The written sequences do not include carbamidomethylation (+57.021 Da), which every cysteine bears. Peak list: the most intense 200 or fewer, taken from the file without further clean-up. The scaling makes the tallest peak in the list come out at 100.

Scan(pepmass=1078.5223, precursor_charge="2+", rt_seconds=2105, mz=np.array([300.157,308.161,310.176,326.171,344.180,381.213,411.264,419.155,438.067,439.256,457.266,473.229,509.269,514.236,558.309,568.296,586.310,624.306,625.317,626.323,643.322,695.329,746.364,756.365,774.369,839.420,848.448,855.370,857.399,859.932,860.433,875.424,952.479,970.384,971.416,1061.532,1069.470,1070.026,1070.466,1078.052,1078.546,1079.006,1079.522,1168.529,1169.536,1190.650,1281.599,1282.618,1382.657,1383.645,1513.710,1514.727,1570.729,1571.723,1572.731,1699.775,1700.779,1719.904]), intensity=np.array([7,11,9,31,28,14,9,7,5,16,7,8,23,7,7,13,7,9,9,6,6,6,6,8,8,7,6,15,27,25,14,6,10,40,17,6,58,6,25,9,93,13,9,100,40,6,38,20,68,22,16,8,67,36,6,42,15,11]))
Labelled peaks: 310.18 = y2 +YK | 381.21 = y3 +A | 509.27 = y5 +GA | 624.31 = y6 +N[Deamidated] | 695.33 = y7 +A | 855.37 = y8 +C | 970.38 = y9 +D | 1069.47 = y10 +V | 1168.53 = y11 +V | 1281.60 = y12 +I | 1382.66 = y13 +T | 1513.71 = y14 +M | 1570.73 = y15 +G | 1699.78 = y16 +E | 344.18 = b3 +ELT | 457.27 = b4 +L | 586.31 = b5 +E | 643.32 = b6 +G | 774.37 = b7 +M | 875.42 = b8 +T | 326.17 = b3-H2O | 439.26 = b4-H2O | 568.30 = b5-H2O | 625.32 = b6-H2O | 756.37 = b7-H2O | 857.40 = b8-H2O | 558.31 = a5 | 300.16 = internal-LEG | 626.32 = b6-H2O isotope | 1070.47 = y10 isotope | 1169.54 = y11 isotope | 1514.73 = y14 isotope | 1571.72 = y15 isotope | 1572.73 = y15 2nd isotope | 1700.78 = y16 isotope
Proposed peptides:
1. ELTLEGMTIVVDCAN[Deamidated]GAAYK, probability 0.90
PTMs: deamidation on N15
Chemical formula: C92H150N22O33S2
Monoisotopic mass: 2155.0177 Da
Precursor error: +5.7 ppm
Share of listed intensity explained: 72%
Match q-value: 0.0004
Source protein: Phosphoglucosamine mutase (glmM, Q1D498)
Species: Myxococcus xanthus
Precursor neutral mass: 2155.030 Da
Residues whose order the peaks leave open: E1-T3, G16-A17, Y19-K20

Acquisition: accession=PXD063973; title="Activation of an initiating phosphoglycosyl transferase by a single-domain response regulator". This one is from Myxococcus xanthus DK 1622. Sample conditions: strain: DK1622 background; material: cells. The peptides come from proteins digested with trypsin. Spectra from Orbitrap Exploris 480, fragmentation method HCD.